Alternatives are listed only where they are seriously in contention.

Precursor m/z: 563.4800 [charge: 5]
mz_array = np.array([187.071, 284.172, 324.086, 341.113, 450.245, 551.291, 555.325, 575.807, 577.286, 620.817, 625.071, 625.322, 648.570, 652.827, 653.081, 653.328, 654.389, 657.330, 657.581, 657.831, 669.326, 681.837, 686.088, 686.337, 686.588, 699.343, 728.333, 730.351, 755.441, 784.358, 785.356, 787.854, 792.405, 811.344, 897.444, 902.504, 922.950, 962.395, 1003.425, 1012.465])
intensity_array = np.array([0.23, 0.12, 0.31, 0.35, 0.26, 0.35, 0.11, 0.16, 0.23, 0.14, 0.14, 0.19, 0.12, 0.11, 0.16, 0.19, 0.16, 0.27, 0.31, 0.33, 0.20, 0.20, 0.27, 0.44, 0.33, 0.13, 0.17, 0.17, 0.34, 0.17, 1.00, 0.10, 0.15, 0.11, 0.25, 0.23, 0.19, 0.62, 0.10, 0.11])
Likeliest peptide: ADEARPNTIDFGKDDQHFTVTGLHK at M+1
Certainty: 0.80
Runners-up: ADEARPN(deam)TIDFGKDDQHFTVTGLHK (prob. 0.10)
The extra dalton could be deamidation or an isotope peak.
Protein's organism: Homo sapiens | Neutral mass: 2812.364 Da (M+1 peak)
Peak labels for the leading candidate:
m/z 187.071: b2
m/z 284.172: y2
m/z 555.325: y5
m/z 575.807: y10-NH3++
m/z 577.286: y15+++
m/z 653.328: y17+++
m/z 654.389: y6
m/z 699.343: y12++
m/z 755.441: y7
m/z 902.504: y8
m/z 922.950: y16++

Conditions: Sample from Homo sapiens. Exosomes/extracellular vesicles isolated from AML blast culture supernatants; proteins digested and analysed by LC-MS/MS on a Q Exactive. Protease: trypsin. The data were collected using HCD fragmentation.